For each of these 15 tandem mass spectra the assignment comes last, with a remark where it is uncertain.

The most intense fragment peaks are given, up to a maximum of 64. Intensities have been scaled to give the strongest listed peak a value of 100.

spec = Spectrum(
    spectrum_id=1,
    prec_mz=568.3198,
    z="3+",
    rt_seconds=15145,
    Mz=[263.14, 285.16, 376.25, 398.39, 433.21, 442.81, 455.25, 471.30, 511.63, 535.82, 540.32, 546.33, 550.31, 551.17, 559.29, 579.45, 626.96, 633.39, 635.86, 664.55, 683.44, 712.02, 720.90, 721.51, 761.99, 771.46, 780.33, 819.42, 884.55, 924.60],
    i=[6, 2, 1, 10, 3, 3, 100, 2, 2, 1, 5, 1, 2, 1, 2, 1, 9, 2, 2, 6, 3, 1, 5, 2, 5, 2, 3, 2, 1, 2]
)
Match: (tmt)-LISEVIGESLGIPM(ox)
Estimated confidence: very likely, 90%
Calculated monoisotopic mass: 1701.9426 Da | Intensity explained: 19% | Protein's organism: Rattus norvegicus
Fragment assignments: y2 (263.14), y4 (433.21), y8 (819.42), b5 (771.46), b6^2+ (442.81), b11^2+ (664.55), b12^2+ (720.90), b10-18^2+ (626.96)

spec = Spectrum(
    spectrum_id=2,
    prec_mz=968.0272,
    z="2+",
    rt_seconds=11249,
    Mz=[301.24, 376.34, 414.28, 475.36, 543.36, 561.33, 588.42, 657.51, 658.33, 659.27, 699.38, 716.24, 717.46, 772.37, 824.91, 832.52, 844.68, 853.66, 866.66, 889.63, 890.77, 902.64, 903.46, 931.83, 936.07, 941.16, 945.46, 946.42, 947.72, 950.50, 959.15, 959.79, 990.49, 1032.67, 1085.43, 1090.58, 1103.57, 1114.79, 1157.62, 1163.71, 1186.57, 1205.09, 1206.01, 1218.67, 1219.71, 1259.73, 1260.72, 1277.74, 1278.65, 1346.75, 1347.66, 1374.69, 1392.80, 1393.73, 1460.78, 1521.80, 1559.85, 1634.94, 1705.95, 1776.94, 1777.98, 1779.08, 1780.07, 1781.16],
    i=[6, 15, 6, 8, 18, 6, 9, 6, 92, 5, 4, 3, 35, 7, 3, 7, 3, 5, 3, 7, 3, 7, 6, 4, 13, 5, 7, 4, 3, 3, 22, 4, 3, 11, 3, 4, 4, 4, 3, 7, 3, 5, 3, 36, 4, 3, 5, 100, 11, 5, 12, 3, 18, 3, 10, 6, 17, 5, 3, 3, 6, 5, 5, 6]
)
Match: (tmt)-ALEN(deam)NMSLDEIVK(tmt)
Estimated confidence: likely, 80%
Not ruled out: (tmt)-ALENN(deam)MSLDEIVK(tmt) [long shot, 20%]
Protein's organism: Rattus norvegicus
Fragment assignments, assuming the first: y1 (376.34), y2 (475.36), y3 (588.42), y4 (717.46), y5 (832.52), y7 (1032.67), y8 (1163.71), y9 (1277.74), y10 (1392.80), y11 (1521.80), y12 (1634.94), b1 (301.24), b2 (414.28), b3 (543.36), b4 (658.33), b5 (772.37), b6 (903.46), b7 (990.49), b8 (1103.57), b9 (1218.67), b10 (1347.66), b11 (1460.78), b12 (1559.85), y9-18 (1259.73), y9-17 (1260.72), y10-18 (1374.69), prec-18^2+ (959.15), b4 isotope (659.27), b9 isotope (1219.71), y9 isotope (1278.65), y10 isotope (1393.73)

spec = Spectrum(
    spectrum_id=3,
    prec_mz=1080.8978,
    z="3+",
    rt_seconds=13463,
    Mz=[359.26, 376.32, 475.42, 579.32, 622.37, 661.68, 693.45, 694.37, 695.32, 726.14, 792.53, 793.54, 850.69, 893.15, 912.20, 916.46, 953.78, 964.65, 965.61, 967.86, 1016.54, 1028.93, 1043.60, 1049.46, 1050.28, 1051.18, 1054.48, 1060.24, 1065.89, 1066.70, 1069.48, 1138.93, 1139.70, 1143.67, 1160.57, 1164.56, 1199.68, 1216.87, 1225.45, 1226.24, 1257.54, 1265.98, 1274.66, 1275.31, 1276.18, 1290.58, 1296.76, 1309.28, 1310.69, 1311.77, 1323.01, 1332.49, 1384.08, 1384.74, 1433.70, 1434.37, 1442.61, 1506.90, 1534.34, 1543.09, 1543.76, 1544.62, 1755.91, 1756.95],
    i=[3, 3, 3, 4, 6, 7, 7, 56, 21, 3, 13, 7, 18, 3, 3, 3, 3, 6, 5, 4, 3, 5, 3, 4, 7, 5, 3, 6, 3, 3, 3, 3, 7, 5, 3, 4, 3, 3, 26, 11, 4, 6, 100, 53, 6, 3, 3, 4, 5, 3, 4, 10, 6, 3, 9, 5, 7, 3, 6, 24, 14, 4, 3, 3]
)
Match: (tmt)-EGYN(deam)GYTGAFQC(cam)LVEK(tmt)GDVAFVK(tmt)
Estimated confidence: very likely, 95%
Calculated monoisotopic mass: 3239.6781 Da | Intensity explained: 48%
Fragment assignments: y1 (376.32), y2 (475.42), y3 (622.37), y4 (693.45), y5 (792.53), y7 (964.65), y9^2+ (726.14), y12^2+ (912.20), b3 (579.32), b4 (694.37), b9 (1143.67), b10 (1290.58), b18^2+ (1225.45), b22^2+ (1433.70), b8-18 (1054.48), b19^2+ or y19^2+ (1274.66), b4 isotope (695.32), y5 isotope (793.54)

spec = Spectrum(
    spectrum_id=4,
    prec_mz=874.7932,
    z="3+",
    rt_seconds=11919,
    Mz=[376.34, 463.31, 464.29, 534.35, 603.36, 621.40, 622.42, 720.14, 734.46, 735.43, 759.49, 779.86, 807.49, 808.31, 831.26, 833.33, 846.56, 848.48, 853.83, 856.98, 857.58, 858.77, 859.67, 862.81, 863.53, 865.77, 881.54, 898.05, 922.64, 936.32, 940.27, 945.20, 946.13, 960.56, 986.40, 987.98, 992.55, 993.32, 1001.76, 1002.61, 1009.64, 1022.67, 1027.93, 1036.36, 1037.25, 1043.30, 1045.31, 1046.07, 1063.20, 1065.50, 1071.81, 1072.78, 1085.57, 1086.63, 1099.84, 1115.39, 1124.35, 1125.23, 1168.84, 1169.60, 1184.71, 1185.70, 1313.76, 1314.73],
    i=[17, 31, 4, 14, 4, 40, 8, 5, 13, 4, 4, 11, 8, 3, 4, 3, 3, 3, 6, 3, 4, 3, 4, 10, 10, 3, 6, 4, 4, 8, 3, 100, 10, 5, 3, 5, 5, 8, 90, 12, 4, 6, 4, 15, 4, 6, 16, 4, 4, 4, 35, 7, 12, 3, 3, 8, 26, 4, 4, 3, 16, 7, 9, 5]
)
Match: (tmt)-LGEDN(deam)INVVEGNEQFISASK(tmt)
Estimated confidence: likely, 70%
Not ruled out: (tmt)-LGEDNIN(deam)VVEGNEQFISASK(tmt) [long shot, 20%]
Protein's organism: Bos taurus
Fragment assignments, assuming the first: y1 (376.34), y2 (463.31), y3 (534.35), y4 (621.40), y5 (734.46), y6 (881.54), y7 (1009.64), b5 (759.49), b8 (1085.57), b9 (1184.71), b10 (1313.76), b13^2+ (807.49), b15^2+ (945.20), b16^2+ (1001.76), b17^2+ (1045.31), b19^2+ (1124.35), y4-18 (603.36), y6-18 (863.53), b18-18^2+ (1071.81), y2 isotope (464.29), y4 isotope (622.42), y5 isotope (735.43), b8 isotope (1086.63), b9 isotope (1185.70), b10 isotope (1314.73)

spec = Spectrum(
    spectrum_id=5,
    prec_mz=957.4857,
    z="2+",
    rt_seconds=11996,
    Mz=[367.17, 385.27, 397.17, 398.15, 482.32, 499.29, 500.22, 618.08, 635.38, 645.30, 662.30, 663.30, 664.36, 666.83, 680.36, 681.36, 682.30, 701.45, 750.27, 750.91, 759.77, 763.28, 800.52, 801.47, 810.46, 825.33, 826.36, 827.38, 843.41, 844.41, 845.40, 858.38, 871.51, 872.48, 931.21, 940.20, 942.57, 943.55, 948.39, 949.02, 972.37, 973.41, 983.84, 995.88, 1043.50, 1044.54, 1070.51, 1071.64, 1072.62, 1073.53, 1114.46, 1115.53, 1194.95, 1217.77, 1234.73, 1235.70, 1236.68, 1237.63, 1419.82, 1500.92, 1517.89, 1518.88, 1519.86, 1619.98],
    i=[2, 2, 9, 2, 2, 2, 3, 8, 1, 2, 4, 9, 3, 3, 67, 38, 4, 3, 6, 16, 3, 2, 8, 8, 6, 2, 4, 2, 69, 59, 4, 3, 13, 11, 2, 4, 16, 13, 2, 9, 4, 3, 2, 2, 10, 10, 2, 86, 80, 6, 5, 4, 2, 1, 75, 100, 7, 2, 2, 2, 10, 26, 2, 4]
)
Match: (tmt)-QIDTLAAEYPSVTNY
Estimated confidence: very likely, 90%
Calculated monoisotopic mass: 1912.9621 Da | Intensity explained: 50% | Protein's organism: Rattus norvegicus
Fragment assignments: y3 (397.17), y6 (680.36), y7 (843.41), y8 (972.37), y9 (1043.50), y10 (1114.46), b5 (800.52), b6 (871.51), b7 (942.57), b8 (1071.64), b9 (1234.73), b12 (1517.89), y6-18 (662.30), y6-17 (663.30), y7-17 (826.36), y3 isotope (398.15), y6-17 isotope (664.36), y6 isotope (681.36), y7-17 isotope (827.38)

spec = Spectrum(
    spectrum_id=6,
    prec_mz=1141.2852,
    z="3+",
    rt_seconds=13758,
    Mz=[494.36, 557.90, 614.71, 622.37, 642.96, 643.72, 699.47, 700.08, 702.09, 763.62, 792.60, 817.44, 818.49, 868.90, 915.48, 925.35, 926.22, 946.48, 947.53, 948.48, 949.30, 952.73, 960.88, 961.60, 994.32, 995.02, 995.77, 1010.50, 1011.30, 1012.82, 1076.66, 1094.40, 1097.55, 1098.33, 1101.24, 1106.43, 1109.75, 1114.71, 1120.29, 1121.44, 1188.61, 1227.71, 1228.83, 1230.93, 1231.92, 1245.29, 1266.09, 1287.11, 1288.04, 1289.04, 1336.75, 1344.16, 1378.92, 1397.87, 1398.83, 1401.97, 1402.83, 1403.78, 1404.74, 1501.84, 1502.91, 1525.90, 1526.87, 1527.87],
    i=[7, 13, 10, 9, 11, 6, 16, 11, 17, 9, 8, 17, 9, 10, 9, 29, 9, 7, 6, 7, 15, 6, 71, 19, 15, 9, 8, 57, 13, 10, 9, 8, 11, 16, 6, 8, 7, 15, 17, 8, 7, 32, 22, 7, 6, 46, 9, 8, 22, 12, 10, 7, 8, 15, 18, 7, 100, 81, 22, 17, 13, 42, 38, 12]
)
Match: (tmt)-GC(cam)VQQLQAIGLQPLLAVPTEEEPDSAAK(tmt) selected as M+1
Estimated confidence: very likely, 85%
Not ruled out: something else [long shot, 15%]
Calculated monoisotopic mass: 3419.8376 Da | Intensity explained: 61% | Protein's organism: Rattus norvegicus
Fragment assignments: y6 (817.44), y7 (946.48), y11 (1402.83), y11^2+ (702.09), y12 (1501.84), y16^2+ (948.48), y17^2+ (1012.82), b6 (915.48), b8 (1114.71), b8^2+ (557.90), b9 (1227.71), b10^2+ (642.96), b11 (1397.87), b11^2+ (699.47), b12 (1525.90), b12^2+ (763.62), b14^2+ (868.90), b15^2+ (925.35), b16^2+ (960.88), b17^2+ (1010.50), y19^2+ or b8-17 (1097.55), y6 isotope (818.49), b9 isotope (1228.83), y11 isotope (1403.78), y12 isotope (1502.91), b12 isotope (1526.87)

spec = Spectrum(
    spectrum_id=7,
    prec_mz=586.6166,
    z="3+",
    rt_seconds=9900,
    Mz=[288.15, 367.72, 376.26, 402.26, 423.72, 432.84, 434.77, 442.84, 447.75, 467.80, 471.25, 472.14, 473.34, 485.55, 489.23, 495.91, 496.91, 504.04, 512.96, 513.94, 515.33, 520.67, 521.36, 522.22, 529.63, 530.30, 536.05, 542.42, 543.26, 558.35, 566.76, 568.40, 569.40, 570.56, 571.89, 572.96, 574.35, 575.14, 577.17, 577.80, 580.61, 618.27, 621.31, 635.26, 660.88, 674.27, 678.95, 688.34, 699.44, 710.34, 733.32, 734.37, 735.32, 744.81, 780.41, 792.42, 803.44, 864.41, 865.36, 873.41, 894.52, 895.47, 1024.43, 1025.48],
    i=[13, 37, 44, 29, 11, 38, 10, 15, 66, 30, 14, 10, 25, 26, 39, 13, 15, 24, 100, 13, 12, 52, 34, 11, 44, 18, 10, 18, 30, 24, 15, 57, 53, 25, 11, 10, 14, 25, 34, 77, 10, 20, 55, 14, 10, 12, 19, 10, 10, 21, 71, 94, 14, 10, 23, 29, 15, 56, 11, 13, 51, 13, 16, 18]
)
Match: (tmt)-DYILC(cam)MDESNLR
Estimated confidence: near certain, 99%
Calculated monoisotopic mass: 1756.8327 Da | Intensity explained: 41%
Fragment assignments: y2 (288.15), y3 (402.26), y4 (489.23), y5 (618.27), y6 (733.32), y7 (864.41), y7^2+ (432.84), y8 (1024.43), y8^2+ (512.96), b3 (621.31), b4 (734.37), b5 (894.52), b6 (1025.48), b8^2+ (635.26), b9^2+ (678.95), b11^2+ (792.42), y4-18 (471.25), prec-18^3+ (580.61), b4 isotope (735.32), y7 isotope (865.36), b5 isotope (895.47)

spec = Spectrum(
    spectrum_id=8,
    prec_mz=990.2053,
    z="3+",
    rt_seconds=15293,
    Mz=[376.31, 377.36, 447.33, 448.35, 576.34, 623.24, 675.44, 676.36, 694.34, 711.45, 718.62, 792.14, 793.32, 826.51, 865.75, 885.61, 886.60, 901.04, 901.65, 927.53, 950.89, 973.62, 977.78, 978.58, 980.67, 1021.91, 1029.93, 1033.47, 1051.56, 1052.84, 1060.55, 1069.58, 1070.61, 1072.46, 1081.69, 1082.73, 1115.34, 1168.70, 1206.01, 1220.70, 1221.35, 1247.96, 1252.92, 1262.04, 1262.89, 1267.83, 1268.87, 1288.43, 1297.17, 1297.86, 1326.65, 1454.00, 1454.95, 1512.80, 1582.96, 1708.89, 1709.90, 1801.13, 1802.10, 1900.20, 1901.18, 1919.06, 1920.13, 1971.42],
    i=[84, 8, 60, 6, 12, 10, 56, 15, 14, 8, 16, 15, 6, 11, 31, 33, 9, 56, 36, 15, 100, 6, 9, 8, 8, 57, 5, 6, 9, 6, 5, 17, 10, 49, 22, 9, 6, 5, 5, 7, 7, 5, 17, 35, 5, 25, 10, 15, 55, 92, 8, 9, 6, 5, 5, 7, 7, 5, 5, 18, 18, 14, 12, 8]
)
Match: (tmt)-AQFVPLPVSVSVEFAVAATDC(triox)IAK(tmt)
Estimated confidence: very likely, 85%
Not ruled out: something else [long shot, 15%]
Calculated monoisotopic mass: 2967.6033 Da | Intensity explained: 77% | Protein's organism: Bos taurus
Fragment assignments: y1 (376.31), y2 (447.33), y4 (711.45), y5 (826.51), y6 (927.53), y8 (1069.58), b3 (576.34), b4 (675.44), b6 (885.61), b8 (1081.69), b10 (1267.83), b12 (1454.00), b13 (1582.96), b13^2+ (792.14), b14^2+ (865.75), b15 (1801.13), b16 (1900.20), b16^2+ (950.89), b18^2+ (1021.91), b19^2+ (1072.46), b22^2+ (1262.04), b23^2+ (1297.17), y7-18 (980.67), y8-18 (1051.56), y18-18^2+ (1033.47), b12-18^2+ (718.62), b22-18^2+ (1252.92), b23-18^2+ (1288.43), y4-17 or y11^2+ (694.34), y15^2+ or b15^2+ (901.04), y1 isotope (377.36), y2 isotope (448.35), b4 isotope (676.36), b6 isotope (886.60), y8 isotope (1070.61), b8 isotope (1082.73), b10 isotope (1268.87), b12 isotope (1454.95), b15 isotope (1802.10), b16 isotope (1901.18)

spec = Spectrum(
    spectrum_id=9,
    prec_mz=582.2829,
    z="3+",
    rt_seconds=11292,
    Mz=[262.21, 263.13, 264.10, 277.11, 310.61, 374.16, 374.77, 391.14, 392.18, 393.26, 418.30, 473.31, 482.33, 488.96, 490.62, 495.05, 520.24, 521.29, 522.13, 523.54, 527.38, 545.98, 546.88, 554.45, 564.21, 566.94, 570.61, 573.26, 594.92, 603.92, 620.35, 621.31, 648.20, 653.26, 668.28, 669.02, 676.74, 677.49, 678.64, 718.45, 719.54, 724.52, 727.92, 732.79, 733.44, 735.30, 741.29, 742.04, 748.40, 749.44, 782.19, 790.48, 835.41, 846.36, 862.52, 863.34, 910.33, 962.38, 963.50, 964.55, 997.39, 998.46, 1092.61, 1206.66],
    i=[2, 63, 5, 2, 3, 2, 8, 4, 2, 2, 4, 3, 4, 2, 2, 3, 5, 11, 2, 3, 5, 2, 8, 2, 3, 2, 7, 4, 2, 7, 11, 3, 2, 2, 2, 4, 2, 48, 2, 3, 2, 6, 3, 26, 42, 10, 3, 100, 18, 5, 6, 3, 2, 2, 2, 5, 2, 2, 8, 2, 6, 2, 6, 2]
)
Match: (tmt)-YQVQSQENFEPF
Estimated confidence: near certain, 99%
Calculated monoisotopic mass: 1743.8307 Da | Intensity explained: 65% | Protein's organism: Rattus norvegicus
Fragment assignments: y2 (263.13), y5 (653.26), y7 (910.33), y8 (997.39), b2 (521.29), b3 (620.35), b4 (748.40), b5 (835.41), b6 (963.50), b6^2+ (482.33), b7 (1092.61), b7^2+ (546.88), b8 (1206.66), b9^2+ (677.49), b10^2+ (742.04), b11^2+ (790.48), b6-18^2+ (473.31), b10-18^2+ (732.79), b2 isotope (522.13), b3 isotope (621.31), b4 isotope (749.44), b6 isotope (964.55), y8 isotope (998.46)

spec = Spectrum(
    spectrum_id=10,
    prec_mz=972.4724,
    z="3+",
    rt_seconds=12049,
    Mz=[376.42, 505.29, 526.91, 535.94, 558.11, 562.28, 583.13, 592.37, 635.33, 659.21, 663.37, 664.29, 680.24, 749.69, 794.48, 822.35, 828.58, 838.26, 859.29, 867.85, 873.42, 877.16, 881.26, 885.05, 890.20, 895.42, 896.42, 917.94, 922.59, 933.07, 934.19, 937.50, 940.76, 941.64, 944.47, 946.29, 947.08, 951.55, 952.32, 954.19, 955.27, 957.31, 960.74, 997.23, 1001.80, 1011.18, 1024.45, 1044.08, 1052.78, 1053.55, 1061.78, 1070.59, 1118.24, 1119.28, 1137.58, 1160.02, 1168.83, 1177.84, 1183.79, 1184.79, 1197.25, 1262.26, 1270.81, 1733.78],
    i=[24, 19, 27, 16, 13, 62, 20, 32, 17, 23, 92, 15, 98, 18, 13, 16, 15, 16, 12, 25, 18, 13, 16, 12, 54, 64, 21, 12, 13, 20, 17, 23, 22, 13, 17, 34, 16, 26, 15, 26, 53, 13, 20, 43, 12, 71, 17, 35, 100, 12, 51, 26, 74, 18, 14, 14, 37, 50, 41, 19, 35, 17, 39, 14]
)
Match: (tmt)-VIHNEFTLGEEC(triox)ELETMTGEK(tmt)
Estimated confidence: very likely, 85%
Not ruled out: something else [long shot, 15%]
Calculated monoisotopic mass: 2914.3982 Da | Intensity explained: 56% | Protein's organism: Rattus norvegicus
Fragment assignments: y1 (376.42), y2 (505.29), y3 (562.28), y4 (663.37), y5 (794.48), y6 (895.42), y7 (1024.45), y8 (1137.58), y12^2+ (838.26), b5 (822.35), b7 (1070.59), b7^2+ (535.94), b8 (1183.79), b8^2+ (592.37), b11^2+ (749.69), b13^2+ (890.20), b14^2+ (946.29), b15^2+ (1011.18), b16^2+ (1061.78), b18^2+ (1177.84), b20^2+ (1270.81), y18-18^2+ (1160.02), b6-18 (951.55), b14-18^2+ (937.50), b17-18^2+ (1118.24), b19-18^2+ (1197.25), y18^2+ or b18-18^2+ (1168.83), y4 isotope (664.29), y6 isotope (896.42), b8 isotope (1184.79)

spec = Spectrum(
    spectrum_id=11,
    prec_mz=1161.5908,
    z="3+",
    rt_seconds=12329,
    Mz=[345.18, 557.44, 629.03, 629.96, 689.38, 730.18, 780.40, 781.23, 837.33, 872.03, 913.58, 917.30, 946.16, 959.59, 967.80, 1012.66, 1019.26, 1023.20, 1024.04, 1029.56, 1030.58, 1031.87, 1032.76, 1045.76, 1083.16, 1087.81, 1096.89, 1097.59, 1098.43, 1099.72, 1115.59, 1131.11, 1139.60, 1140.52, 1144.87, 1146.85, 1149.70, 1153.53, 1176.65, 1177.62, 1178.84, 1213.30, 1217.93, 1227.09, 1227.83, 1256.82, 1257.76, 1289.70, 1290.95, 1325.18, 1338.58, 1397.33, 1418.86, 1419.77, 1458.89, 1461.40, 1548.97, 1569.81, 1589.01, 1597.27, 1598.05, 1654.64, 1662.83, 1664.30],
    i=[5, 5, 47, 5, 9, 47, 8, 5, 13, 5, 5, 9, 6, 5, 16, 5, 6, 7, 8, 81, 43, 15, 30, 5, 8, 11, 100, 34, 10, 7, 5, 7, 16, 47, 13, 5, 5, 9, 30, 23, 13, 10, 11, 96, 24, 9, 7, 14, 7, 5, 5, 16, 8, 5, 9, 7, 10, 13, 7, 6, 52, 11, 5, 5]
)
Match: (tmt)-DLLNK(tmt)VDSDTLC(cam)TEEIFPNEGAGTDLR selected as M+2
Estimated confidence: likely, 75%
Not ruled out: (tmt)-DLLN(deam)K(tmt)VDSDTLC(cam)TEEIFPNEGAGTDLR selected as M+1 [long shot, 25%]
Protein's organism: Rattus norvegicus
Fragment assignments, assuming the first: y7 (689.38), y10 (1029.56), y11 (1176.65), y12 (1289.70), y13 (1418.86), b1 (345.18), b7 (1256.82), b7^2+ (629.03), b9 (1458.89), b9^2+ (730.18), b10^2+ (780.40), b11^2+ (837.33), b12^2+ (917.30), b13^2+ (967.80), b14^2+ (1031.87), b15^2+ (1096.89), b16^2+ (1153.53), b17^2+ (1227.09), b25^2+ (1597.27), b14-18^2+ (1023.20), b15-18^2+ (1087.81), b17-18^2+ (1217.93), y10 isotope (1030.58), y11 isotope (1177.62), b7 isotope (1257.76), y13 isotope (1419.77)

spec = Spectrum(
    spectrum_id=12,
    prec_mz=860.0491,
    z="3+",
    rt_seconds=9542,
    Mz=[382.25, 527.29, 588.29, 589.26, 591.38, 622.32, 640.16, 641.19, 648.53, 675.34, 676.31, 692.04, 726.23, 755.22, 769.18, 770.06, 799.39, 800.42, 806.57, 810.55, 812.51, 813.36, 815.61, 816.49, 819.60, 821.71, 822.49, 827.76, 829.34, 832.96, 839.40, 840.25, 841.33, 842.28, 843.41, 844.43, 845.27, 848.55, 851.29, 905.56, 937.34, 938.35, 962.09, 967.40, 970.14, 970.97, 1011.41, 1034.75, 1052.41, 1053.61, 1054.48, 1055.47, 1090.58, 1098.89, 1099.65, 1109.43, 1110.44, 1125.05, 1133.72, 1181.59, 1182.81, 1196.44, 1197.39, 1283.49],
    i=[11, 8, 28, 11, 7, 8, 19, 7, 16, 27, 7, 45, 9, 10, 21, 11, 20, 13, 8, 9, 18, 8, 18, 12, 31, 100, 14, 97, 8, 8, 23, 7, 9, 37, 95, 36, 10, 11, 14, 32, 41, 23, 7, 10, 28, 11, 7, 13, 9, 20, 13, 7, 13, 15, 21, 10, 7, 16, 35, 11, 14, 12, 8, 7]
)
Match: (tmt)-ETQSPAPLQNSSGDPAEEES(ph)PV
Estimated confidence: near certain, 98%
Calculated monoisotopic mass: 2577.1322 Da | Intensity explained: 71% | Protein's organism: Rattus norvegicus
Fragment assignments: y3 (382.25), y5 (640.16), y6 (769.18), y8 (937.34), y9 (1052.41), y10 (1109.43), y11 (1196.44), y12 (1283.49), b3 (588.29), b4 (675.34), b6 (843.41), b8 (1053.61), b9 (1181.59), b9^2+ (591.38), b11^2+ (692.04), b14^2+ (821.71), b16^2+ (905.56), b17^2+ (970.14), b18^2+ (1034.75), b19^2+ (1098.89), b20^2+ (1182.81), y5-18 (622.32), y8-98 (839.40), y10-98 (1011.41), b14-18^2+ (812.51), b20-98^2+ (1133.72), prec-98^3+ (827.76), b3 isotope (589.26), y5 isotope (641.19), b4 isotope (676.31), y6 isotope (770.06), b6 isotope (844.43), y8 isotope (938.35), b8 isotope (1054.48), y10 isotope (1110.44), y11 isotope (1197.39)

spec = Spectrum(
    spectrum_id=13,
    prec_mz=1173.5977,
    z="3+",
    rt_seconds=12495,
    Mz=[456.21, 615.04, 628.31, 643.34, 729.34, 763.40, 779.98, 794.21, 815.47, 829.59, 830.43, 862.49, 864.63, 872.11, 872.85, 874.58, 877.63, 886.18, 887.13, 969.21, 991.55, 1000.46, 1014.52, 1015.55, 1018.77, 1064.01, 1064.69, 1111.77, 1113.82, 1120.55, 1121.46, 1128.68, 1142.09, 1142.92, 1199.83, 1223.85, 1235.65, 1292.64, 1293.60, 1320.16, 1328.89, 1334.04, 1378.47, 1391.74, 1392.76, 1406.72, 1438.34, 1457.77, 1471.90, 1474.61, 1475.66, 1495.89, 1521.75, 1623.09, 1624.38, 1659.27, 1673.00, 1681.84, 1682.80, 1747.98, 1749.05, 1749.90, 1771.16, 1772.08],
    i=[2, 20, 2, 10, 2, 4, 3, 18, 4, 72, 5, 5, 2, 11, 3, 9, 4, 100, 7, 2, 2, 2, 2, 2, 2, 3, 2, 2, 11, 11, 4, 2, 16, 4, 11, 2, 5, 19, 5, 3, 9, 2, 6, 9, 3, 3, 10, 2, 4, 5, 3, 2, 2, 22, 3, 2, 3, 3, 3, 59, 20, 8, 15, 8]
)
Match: (tmt)-ALNDLK(tmt)DQTEAIPC(cam)VVGDEEVWTSDVR selected as M+1
Estimated confidence: near certain, 99%
Calculated monoisotopic mass: 3516.7812 Da | Intensity explained: 81%
Fragment assignments: y6 (763.40), y7 (862.49), y8 (991.55), y9 (1120.55), y10 (1235.65), y11 (1292.64), y12 (1391.74), y15 (1747.98), y15^2+ (874.58), y23^2+ (1438.34), y24^2+ (1495.89), b4 (643.34), b7^2+ (615.04), b9 (1457.77), b10^2+ (794.21), b11^2+ (829.59), b12 (1771.16), b12^2+ (886.18), b17^2+ (1142.09), b18^2+ (1199.83), b21^2+ (1378.47), b23^2+ (1521.75), b25^2+ (1623.09), b6 or b16^2+ (1113.82), b20^2+ or a8 (1328.89), y9 isotope (1121.46), y11 isotope (1293.60), y12 isotope (1392.76), y15 isotope (1749.05), b12 isotope (1772.08)

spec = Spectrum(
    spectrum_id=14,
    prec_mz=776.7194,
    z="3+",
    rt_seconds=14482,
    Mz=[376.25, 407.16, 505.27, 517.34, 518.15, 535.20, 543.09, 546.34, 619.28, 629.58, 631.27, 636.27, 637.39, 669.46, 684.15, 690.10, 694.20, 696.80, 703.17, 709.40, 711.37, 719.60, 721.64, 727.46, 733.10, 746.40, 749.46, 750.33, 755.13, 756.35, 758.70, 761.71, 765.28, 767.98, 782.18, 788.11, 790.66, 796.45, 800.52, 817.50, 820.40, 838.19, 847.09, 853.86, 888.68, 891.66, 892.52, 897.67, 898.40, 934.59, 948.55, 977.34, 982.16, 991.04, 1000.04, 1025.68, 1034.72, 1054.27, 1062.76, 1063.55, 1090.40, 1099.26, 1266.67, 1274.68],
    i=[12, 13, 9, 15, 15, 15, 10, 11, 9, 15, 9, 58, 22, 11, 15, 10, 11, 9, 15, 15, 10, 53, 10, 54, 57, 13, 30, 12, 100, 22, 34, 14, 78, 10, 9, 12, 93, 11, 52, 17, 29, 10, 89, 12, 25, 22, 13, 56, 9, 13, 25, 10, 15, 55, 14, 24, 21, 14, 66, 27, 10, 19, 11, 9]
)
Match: (tmt)-LLTMEMNPDYAAITQQM(ox)L
Estimated confidence: near certain, 99%
Calculated monoisotopic mass: 2327.1414 Da | Intensity explained: 53% | Protein's organism: Rattus norvegicus
Fragment assignments: y3 (407.16), y4 (535.20), y5 (636.27), y6 (749.46), y7 (820.40), y8 (891.66), y11 (1266.67), b5 (817.50), b6 (948.55), b7 (1062.76), b9 (1274.68), b10^2+ (719.60), b11^2+ (755.13), b12^2+ (790.66), b13^2+ (847.09), b14^2+ (897.67), b16^2+ (1025.68), b17^2+ (1099.26), y4-18 (517.34), y5-17 (619.28), b13-18^2+ (838.19), b14-18^2+ (888.68), y5 isotope (637.39), y6 isotope (750.33), y8 isotope (892.52)

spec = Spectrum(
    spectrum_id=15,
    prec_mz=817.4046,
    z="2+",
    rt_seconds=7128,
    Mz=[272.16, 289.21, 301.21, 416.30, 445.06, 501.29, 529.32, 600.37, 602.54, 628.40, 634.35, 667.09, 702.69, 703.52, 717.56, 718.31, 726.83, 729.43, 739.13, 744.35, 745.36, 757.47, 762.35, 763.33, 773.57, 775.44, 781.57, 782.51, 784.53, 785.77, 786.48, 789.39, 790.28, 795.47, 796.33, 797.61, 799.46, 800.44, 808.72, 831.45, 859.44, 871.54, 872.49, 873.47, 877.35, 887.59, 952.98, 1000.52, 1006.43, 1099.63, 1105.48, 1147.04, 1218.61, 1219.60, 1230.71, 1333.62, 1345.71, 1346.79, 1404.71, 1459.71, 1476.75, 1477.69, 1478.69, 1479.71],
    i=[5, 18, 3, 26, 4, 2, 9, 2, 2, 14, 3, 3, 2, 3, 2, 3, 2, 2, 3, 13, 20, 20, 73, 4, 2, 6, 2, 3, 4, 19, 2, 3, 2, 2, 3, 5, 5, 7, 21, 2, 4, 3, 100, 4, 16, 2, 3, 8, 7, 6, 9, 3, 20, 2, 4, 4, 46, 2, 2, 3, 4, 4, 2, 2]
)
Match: (tmt)-ADIVEN(deam)QVMDNR
Estimated confidence: near certain, 98%
Calculated monoisotopic mass: 1632.7980 Da | Intensity explained: 80%
Fragment assignments: y2 (289.21), y5 (634.35), y6 (762.35), y7 (877.35), y8 (1006.43), y9 (1105.48), y10 (1218.61), y11 (1333.62), b1 (301.21), b2 (416.30), b3 (529.32), b4 (628.40), b5 (757.47), b6 (872.49), b7 (1000.52), b8 (1099.63), b9 (1230.71), b10 (1345.71), b11 (1459.71), y2-17 (272.16), y6-18 (744.35), y6-17 (745.36), y7-18 (859.44), a3 (501.29), a5 (729.43), prec-18^2+ (808.72), y6 isotope (763.33), b6 isotope (873.47), y10 isotope (1219.60), b10 isotope (1346.79)

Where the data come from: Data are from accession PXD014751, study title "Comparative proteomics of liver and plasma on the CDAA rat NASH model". The origin of the sample is Rattus norvegicus. Digestion: trypsin. Recorded with CID fragmentation (instrument: Orbitrap Fusion Lumos). Fragments were measured at unit resolution, so match them within 0.5 m/z.